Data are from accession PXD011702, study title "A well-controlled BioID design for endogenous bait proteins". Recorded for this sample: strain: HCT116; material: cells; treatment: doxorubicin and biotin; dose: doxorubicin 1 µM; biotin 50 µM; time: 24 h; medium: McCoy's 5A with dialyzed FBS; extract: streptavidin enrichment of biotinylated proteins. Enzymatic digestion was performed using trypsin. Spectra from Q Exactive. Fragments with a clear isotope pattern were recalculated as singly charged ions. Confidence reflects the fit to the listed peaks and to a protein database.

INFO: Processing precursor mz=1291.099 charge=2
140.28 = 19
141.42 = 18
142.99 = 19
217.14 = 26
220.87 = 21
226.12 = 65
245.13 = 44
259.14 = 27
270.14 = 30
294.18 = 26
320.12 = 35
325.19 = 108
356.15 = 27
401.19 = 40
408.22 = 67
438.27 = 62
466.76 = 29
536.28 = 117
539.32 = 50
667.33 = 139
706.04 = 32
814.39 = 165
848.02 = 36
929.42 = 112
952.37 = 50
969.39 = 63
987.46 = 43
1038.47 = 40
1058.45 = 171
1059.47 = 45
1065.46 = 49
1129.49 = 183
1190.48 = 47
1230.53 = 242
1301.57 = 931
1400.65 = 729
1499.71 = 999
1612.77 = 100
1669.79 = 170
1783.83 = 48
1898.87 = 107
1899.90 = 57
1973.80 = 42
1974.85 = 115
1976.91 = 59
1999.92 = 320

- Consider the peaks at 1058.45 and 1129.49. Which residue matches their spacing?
  The two peaks differ by 71.04; this matches alanine (A), residue mass 71.04.

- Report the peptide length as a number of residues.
  23 residues long.

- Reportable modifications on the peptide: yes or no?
  No.

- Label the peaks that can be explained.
  294.18 → y2 +FK
408.22 → y3 +N
536.28 → y4 +Q
667.33 → y5 +M
814.39 → y6 +F
929.42 → y7 +D
1058.45 → y8 +E
1129.49 → y9 +A
1230.53 → y10 +T
1301.57 → y11 +A
1400.65 → y12 +V
1499.71 → y13 +V
1612.77 → y14 +I
1669.79 → y15 +G
1783.83 → y16 +N
1898.87 → y17 +D
1999.92 → y18 +T
245.13 → b2 +ML
969.39 → b9
401.19 → b4-H2O
952.37 → b9-NH3
1065.46 → b10-NH3
217.14 → a2

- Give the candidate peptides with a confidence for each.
  MLSSYTDNGIVVATAEDFMQNFK (very strong)

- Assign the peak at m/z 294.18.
  Identity of m/z 294.18: y2 - the last 2 residues (FK), charge 1+.

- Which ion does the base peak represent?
  m/z 1499.71 is labelled y13, which refers to the last 13 residues (VVATAEDFMQNFK), charge 1+.